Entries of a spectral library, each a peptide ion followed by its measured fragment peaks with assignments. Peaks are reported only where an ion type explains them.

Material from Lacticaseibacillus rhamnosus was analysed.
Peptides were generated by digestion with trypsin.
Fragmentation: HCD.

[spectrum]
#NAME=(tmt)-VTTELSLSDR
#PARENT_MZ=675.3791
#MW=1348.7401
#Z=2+
112.087/64 <imm. R-NH3>
158.092/97 <y1-NH3>
175.119/889 <y1>
230.170/999 <whole tag>
273.119/76 <y2-NH3>
290.145/39 <y2>
301.243/257 <a1>
329.238/294 <b1>
360.152/126 <y3-NH3>
377.176/40 <y3>
430.287/111 <b2>
490.262/47 <y4>
531.333/51 <b3>
577.294/51 <y5>
632.381/36 <a4>
660.375/388 <b4>
666.374/323 <precursor-H2O++>
666.879/419 <precursor-H2O++ M+1>
690.379/184 <y6>
773.461/204 <b5>
819.418/66 <y7>
832.501/35 <a6>
842.482/112 <b6-H2O>
860.492/274 <b6>
920.471/108 <y8>
955.568/59 <b7-H2O>
973.581/104 <b7>
1003.506/37 <y9-H2O>
1021.516/491 <y9>
1060.605/74 <b8>
1157.627/40 <b9-H2O>
1175.634/320 <b9>
Confidence in the match: confident, 99%